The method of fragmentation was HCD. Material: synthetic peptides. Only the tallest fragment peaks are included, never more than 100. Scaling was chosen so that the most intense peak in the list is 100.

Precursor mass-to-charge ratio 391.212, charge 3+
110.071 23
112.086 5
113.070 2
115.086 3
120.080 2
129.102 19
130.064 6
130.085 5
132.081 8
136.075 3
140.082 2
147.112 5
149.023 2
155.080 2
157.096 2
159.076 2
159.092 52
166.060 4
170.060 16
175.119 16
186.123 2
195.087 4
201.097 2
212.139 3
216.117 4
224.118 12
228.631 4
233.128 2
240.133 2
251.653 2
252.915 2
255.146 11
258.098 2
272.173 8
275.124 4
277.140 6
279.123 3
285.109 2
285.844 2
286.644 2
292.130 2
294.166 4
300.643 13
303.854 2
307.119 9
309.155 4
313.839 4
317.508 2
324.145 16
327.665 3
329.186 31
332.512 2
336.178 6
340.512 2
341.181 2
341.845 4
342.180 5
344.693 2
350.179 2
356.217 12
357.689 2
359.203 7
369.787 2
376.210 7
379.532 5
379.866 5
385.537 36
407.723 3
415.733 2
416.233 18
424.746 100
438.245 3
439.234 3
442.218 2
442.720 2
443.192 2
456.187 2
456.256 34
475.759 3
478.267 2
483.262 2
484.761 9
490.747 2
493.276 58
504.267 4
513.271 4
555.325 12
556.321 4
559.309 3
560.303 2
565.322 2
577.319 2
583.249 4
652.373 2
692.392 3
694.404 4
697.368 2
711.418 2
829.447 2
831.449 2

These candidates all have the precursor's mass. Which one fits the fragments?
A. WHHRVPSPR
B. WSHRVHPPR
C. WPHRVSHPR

Candidate A: WHHRVPSPR. Ion matches (b and y): 12 for A, 3 for B and 3 for C.

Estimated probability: 0.99
Annotation: y7^2 424.746, y8^2 493.276, Imm-W 159.092, p-17^3 385.537, y4 456.256, y8^3 329.186, Imm-H 110.071, y7-17^2 416.233, b2 324.145, y1 175.119, b4-17^2 300.643, y5 555.325, y6^2 356.217, y2-17 255.146, y8-17^2 484.761, y2 272.173, y3 359.203, Imm-R-17 112.086, y3-17 342.180, internal HR 294.166, y6-17 694.404, b4^2 309.155, internal HH 275.124, y4^2 228.631, y4-18 438.245, y4-17 439.234, b5-17^2 350.179, y6 711.418, b7-17^2 13C 442.720, b7-17^2 442.218, b8-17^2 490.747, b3-18 443.192